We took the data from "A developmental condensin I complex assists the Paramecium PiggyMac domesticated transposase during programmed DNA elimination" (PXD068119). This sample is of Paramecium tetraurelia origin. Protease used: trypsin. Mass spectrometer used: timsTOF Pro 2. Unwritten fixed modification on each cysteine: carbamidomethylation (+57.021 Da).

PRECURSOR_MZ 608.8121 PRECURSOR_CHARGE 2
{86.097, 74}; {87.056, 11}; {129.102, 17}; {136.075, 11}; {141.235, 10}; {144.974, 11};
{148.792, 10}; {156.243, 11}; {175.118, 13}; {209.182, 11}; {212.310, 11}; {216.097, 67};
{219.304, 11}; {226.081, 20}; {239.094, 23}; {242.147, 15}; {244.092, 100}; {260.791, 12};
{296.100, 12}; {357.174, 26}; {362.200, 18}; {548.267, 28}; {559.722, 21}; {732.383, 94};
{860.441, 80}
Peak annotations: y3 +SQK 362.200; y5 +AD 548.267; y7 +AI 732.383; y8 +Q 860.441; b2 +NE 244.092; b3 +I 357.174; y1-18 129.102; b2-18 226.081; a1 87.056; a2 216.097; internal-IQ 242.147; L/I immonium 86.097
Peptide call: NEIQAIADSQK, 99%
Matched intensity: 77%
Bonds covered: 5 of 10
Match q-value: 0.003
Measured neutral mass: 1215.610 Da
Order not fixed by the main ion series: N1-E2, A5-I6, A7-D8, S9-K11